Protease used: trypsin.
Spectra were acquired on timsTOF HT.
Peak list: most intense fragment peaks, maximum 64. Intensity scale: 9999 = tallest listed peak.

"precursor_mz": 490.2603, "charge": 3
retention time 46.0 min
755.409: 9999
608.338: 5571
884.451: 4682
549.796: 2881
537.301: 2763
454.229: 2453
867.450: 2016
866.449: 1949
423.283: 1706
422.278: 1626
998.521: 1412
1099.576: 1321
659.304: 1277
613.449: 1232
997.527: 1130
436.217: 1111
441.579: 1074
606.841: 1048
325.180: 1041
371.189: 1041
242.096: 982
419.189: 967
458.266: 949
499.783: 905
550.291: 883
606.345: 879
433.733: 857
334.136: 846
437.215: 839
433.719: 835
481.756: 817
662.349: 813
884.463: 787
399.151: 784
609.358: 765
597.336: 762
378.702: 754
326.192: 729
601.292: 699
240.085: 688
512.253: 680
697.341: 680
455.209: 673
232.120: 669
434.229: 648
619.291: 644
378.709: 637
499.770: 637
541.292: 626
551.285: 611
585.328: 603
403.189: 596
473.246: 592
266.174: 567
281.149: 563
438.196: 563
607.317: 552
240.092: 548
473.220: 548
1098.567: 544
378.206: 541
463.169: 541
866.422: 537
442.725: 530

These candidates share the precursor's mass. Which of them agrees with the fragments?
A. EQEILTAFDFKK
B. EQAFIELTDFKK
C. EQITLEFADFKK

(C)
b and y ions with a match: 5 for A, 3 for B and 13 for C.

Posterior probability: 99%
Explained peaks:
334.14  int(FAD)
371.19  b3
378.21  y6^2
422.28  y3
433.72  y7-H2O^2
442.73  y7^2
454.23  b4-H2O
455.21  b4-NH3
537.30  y4
541.29  y9-NH3^2
549.80  y9^2
585.33  b5
597.34  y10-H2O^2
606.35  y10^2
608.34  y5
697.34  b6-NH3
755.41  y6
866.45  y7-H2O
867.45  y7-H2O isotope
884.45  y7
997.53  y8
1098.57  y9